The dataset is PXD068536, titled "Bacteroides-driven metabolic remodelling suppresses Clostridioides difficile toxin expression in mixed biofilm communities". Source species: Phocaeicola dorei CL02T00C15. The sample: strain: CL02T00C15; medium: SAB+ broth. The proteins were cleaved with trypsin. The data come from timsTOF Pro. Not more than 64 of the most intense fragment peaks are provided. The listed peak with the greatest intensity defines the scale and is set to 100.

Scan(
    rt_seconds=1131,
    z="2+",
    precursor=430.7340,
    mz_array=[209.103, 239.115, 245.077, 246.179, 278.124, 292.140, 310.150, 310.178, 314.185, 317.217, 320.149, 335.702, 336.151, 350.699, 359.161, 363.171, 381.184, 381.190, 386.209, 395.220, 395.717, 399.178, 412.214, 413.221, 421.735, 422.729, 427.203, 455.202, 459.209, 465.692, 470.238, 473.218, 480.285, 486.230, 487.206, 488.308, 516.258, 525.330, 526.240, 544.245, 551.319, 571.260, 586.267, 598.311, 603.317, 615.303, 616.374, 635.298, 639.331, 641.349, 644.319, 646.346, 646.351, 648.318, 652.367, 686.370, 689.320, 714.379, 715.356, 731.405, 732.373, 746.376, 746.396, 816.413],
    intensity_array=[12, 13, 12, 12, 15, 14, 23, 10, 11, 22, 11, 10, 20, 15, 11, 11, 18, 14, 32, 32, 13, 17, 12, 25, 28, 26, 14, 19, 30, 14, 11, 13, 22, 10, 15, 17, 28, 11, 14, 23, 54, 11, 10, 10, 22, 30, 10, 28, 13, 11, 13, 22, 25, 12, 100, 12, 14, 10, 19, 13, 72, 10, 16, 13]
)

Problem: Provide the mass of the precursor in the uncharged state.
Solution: Take the m/z, subtract 1.00728, multiply what remains by 2, and you get 859.453 Da.

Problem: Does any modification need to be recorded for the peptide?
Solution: Negative.

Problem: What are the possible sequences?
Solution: AHTAYLGK
Assignment confidence: firm
Competing matches: n/a

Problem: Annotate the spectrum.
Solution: b2 209.103 | b3-H2O 292.140 | b3 310.150 | y3 317.217 | b4-H2O 363.171 | b4 381.190 | y7-H2O 2+ 386.209 | y7 2+ 395.220 | prec-H2O 2+ 421.735 | int(HTAY) 473.218 | y4 480.285 | a5 516.258 | b5-H2O 526.240 | b5 544.245 | y5 551.319 | b6-H2O 639.331 | y6 652.367